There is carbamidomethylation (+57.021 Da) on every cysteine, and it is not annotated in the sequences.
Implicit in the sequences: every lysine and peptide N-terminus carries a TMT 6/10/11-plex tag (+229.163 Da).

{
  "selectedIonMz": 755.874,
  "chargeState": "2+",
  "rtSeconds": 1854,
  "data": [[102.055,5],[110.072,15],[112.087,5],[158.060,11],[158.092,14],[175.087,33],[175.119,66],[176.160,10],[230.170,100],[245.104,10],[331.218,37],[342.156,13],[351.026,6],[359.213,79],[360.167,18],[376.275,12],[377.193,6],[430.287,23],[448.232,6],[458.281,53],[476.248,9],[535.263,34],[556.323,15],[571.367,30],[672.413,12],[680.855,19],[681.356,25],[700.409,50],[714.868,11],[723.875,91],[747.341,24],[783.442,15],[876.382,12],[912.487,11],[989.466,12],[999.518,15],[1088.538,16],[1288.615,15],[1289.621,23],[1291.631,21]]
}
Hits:
* EVLEM(+15.99)ESAW(+15.99)R [90%]
Modifications: oxidation on M5 and oxidation on W9
Calculated mass: 1509.7336 Da
Backbone bonds with an ion: 8 of 9
Taxon: Mus musculus
Residues the ladder does not order: M5-E6
Explained peaks:
immonium E 102.055
immonium R-NH3 112.087
y1-NH3 158.092
y1 175.119
tag ion 230.170
a1 331.218
b1 359.213
y2-NH3 360.167
y2 377.193
a2 430.287
y3 448.232
b2 458.281
y4 535.263
b3 571.367
a4 672.413
b4 700.409
parent-CH4SO²⁺ 723.875
y6-CH4SO 747.341
b5-CH4SO 783.442
y7-CH4SO 876.382
b6-CH4SO 912.487
y8-CH4SO 989.466
b7-CH4SO 999.518
y9-CH4SO 1088.538

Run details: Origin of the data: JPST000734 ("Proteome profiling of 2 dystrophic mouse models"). Species sampled: Mus musculus. Sample details: strain: C57BL/6 background; material: tibialis anterior muscle; health: mixed: healthy and Duchenne muscular dystrophy models; time: 80 weeks of age; multiplexed genotypes: wild type, mdx, mdx52 (3 mice each); fraction: IEF fraction 30. Protease used: trypsin. Run on Q Exactive, fragmented with HCD.